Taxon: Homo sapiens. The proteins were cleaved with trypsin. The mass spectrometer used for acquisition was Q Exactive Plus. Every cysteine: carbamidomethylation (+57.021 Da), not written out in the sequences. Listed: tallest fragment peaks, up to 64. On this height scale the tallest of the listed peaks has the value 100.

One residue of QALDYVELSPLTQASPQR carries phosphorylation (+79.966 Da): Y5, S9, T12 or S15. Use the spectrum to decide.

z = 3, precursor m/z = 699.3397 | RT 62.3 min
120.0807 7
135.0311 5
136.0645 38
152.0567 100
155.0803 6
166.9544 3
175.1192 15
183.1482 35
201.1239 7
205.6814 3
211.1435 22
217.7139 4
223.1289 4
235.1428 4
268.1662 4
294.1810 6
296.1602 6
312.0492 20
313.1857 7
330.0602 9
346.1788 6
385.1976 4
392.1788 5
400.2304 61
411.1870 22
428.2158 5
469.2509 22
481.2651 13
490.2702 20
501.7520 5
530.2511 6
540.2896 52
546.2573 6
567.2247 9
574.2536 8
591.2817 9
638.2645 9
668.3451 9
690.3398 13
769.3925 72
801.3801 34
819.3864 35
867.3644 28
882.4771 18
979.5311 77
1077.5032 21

The ions y4 at 567.2247 and y5 at 638.2645 fit S15 and not T12. S15 fits y4 at 567.2247, y7 at 867.3644 and y9 at 1077.5032; the alternative, S9, fails to. What is seen for b7 at 819.3864, y7 at 867.3644 and y9 at 1077.5032 fits S15 and does not fit Y5. Position of the modification: S15. Written out: QALDYVELSPLTQAS[Phospho]PQR.

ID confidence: 99%
What each peak is: y9-H3PO4 at 979.5311 | y7-H3PO4 at 769.3925 | y3 at 400.2304 | y5-H3PO4 at 540.2896 | b7 at 819.3864 | int. PL-CO at 183.1482 | b7-H2O at 801.3801 | y7 at 867.3644 | b4-NH3 at 411.1870 | int. PL at 211.1435 | y4-H3PO4 at 469.2509 | y9 at 1077.5032 | y9-H3PO4^2 at 490.2702 | y8-H3PO4 at 882.4771 | y1 at 175.1192 | b6 at 690.3398 | y6-H3PO4 at 668.3451 | b5 at 591.2817 | y4 at 567.2247 | y5 at 638.2645 | b5-NH3 at 574.2536 | b3 at 313.1857 | int. LS at 201.1239 | b3-NH3 at 296.1602 | y9-H2O^2 at 530.2511 | int. LDY at 392.1788 | b4 at 428.2158 | y7-H3PO4^2 at 385.1976